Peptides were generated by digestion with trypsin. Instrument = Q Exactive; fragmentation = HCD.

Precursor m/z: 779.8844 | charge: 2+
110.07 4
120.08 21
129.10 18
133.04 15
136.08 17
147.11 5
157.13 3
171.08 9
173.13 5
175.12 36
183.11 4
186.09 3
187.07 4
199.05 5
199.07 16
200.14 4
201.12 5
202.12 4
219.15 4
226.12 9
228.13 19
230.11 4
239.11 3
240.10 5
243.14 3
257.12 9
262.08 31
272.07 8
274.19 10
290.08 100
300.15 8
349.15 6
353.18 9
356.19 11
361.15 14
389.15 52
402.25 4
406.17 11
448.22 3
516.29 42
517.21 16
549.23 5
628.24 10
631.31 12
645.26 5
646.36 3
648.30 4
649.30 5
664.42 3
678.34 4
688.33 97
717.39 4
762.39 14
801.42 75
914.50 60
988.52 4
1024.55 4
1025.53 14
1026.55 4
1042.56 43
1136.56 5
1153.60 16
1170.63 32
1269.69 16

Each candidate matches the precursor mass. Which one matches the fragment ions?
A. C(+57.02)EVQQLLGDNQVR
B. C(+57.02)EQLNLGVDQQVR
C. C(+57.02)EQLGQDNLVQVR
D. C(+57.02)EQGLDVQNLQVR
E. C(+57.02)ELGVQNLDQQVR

Answer A: C(+57.02)EVQQLLGDNQVR. Count of matched b and y ions: 15 for A, 8 for B, 5 for C, 5 for D and 5 for E.

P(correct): 99%
Matched peaks: b(2) (290.08), y(6) (688.33), y(7) (801.42), y(8) (914.50), b(3) (389.15), y(9) (1042.56), y(4) (516.29), y(1) (175.12), y(10) (1170.63), a(2) (262.08), int. VQ (228.13), b(4) (517.21), y(11) (1269.69), y(10)-17 (1153.60), a(1) (133.04), a(3) (361.15), y(9)-17 (1025.53), y(5) (631.31), int. VQQ (356.19), b(5)-17 (628.24), y(2) (274.19), int. QQ (257.12), b(2)-18 (272.07), b(5) (645.26), y(9)-18 (1024.55), int. VQ-28 (200.14), y(3) (402.25)